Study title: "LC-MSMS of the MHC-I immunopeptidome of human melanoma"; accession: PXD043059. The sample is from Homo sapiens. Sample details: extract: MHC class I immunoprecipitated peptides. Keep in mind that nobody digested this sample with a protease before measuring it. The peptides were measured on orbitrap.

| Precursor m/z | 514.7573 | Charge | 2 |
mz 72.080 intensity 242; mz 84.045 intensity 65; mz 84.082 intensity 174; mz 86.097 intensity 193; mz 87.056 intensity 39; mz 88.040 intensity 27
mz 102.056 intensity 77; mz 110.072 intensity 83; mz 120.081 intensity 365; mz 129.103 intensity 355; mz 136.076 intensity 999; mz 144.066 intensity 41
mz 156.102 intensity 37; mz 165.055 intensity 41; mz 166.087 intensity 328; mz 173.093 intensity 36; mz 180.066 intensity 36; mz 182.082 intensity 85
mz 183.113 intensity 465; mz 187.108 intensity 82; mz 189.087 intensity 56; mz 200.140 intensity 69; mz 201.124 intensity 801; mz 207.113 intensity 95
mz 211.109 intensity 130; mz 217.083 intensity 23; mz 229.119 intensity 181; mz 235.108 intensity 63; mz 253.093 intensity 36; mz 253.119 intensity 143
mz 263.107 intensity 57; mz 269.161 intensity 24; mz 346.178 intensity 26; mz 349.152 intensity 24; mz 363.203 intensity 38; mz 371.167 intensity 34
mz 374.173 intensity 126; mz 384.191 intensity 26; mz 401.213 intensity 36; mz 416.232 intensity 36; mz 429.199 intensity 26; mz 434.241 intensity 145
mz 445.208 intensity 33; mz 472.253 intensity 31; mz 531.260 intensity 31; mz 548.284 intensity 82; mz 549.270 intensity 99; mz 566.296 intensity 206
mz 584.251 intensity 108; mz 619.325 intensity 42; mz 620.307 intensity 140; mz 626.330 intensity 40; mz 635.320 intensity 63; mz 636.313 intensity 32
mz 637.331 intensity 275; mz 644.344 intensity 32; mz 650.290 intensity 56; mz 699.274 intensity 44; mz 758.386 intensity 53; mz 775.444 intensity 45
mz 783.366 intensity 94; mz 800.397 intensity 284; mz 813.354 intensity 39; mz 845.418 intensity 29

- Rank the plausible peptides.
  EVYAKANSF (firm)

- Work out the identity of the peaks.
  166.087: y1
253.119: y2
566.296: y5
637.331: y6
800.397: y7
229.119: b2
235.108: y2-H2O
349.152: y3-H2O
548.284: y5-H2O
549.270: y5-NH3
619.325: y6-H2O
620.307: y6-NH3
783.366: y7-NH3
211.109: b2-H2O
374.173: b3-H2O
445.208: b4-H2O
644.344: b6-H2O
758.386: b7-H2O
845.418: b8-H2O
102.056: a1
201.124: a2
200.140: internal AK
363.203: internal YAK
401.213: internal KANS
434.241: internal YAKA
72.080: imm V
84.045: imm E-H2O
84.082: imm K-NH3
87.056: imm N
120.081: imm F
136.076: imm Y

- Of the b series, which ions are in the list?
  b2.